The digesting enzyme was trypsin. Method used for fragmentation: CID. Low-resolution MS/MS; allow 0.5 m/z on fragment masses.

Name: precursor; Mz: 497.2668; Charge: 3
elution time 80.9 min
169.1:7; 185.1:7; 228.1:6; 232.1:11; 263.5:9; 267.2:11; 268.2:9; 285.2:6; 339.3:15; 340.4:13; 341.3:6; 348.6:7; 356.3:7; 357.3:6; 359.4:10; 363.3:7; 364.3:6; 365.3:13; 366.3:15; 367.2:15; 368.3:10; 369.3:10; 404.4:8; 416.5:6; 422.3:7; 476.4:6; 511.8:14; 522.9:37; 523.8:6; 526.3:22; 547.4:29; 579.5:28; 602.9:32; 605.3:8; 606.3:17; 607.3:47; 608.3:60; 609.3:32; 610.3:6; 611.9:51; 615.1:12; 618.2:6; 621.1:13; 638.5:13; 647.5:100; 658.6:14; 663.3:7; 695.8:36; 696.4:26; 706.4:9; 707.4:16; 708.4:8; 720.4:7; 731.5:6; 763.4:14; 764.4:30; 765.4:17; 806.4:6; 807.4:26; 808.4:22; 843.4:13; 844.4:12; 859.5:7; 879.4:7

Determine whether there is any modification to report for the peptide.
No reportable modification.

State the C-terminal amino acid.
That is arginine (R).

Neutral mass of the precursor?
A neutral mass of 1488.779 Da follows from (m/z − 1.00728) × 3.

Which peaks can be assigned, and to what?
169.1 a2, 511.8 y8++, 526.3 y4, 547.4 y9++, 602.9 y10-H2O++, 611.9 y10++, 647.5 y11++, 658.6 b12++, 695.8 y12++, 696.4 y6, 859.5 y7

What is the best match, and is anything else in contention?
1. VPAEAYYGIHTLR - firm, 99%

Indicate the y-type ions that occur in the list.
y4, y6, y7, y8, y9, y10, y11 and y12.

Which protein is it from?
Aspartate ammonia-lyase (aspA, Q6MJC4, Bdellovibrio bacteriovorus), residues 20 to 32.

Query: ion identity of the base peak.
Ion y11++ is the peak at m/z 647.5: the last 11 residues (AEAYYGIHTLR), charge 2+.